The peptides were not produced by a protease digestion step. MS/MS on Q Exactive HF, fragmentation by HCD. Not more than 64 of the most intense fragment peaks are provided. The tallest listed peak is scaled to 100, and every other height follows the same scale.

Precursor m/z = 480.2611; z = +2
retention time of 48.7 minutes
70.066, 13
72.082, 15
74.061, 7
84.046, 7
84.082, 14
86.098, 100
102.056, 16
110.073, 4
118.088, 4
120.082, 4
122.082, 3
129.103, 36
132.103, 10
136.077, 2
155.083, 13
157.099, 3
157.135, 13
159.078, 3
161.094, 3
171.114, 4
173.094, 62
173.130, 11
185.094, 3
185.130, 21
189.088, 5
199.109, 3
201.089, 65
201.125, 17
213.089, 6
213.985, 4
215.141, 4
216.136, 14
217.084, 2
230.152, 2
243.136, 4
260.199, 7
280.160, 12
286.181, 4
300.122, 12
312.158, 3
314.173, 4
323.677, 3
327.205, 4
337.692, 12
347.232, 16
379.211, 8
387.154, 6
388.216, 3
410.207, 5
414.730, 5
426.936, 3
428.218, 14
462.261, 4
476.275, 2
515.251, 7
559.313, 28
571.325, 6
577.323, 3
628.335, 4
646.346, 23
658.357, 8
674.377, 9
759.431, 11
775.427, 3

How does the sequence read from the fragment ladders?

The precursor ion at m/z 480.2611 carries charge 2+, so its neutral mass is 958.508 Da.

Start at 19.018 (water plus a proton) and follow the y series from the C-terminus:
y1 132.103: +113.085 = L/I
y2 260.199: +128.096 = K
y3 347.232: +87.033 = S
y4 462.261: +115.029 = D
y5 559.313: +97.052 = P
y6 646.346: +87.033 = S
y7 759.431: +113.085 = L/I
Mass difference, last y ion to MH+: 200.08 = tentatively A + E, order unknown

From the N-terminus, the b series, with one proton (1.007) as its origin:
b2 201.089: +200.082 = tentatively A + E, or C + P, order unknown
b3 314.173: +113.084 = L/I

Partial sequence: {200.082}LSPDSKL. I and L are not distinguished.

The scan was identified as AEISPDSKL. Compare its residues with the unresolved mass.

Gap 200.082 -> AE (200.080)
The peptide's calculated mass is 958.497 Da.

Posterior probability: 99%
Peak annotations: 86.098 = imm. L/I, 201.089 = b2, 173.094 = a2, 559.313 = y5, 646.346 = y6, 201.125 = internal IS, 347.232 = y3, 102.056 = imm. E, 84.082 = imm. K-NH3, 216.136 = internal SK, 428.218 = internal PDSK, 70.066 = imm. P, 300.122 = internal SPD, 280.160 = y5++, 173.130 = internal IS-CO, 759.431 = y7, 132.103 = y1, 84.046 = imm. E-H2O, 260.199 = y2, 213.089 = internal PD, 387.154 = internal SPDS, 314.173 = b3, 286.181 = a3, 462.261 = y4, 243.136 = internal EI, 215.141 = internal EI-CO, 628.335 = y6-H2O, 185.094 = internal SP, 323.677 = y6++, 157.099 = internal SP-CO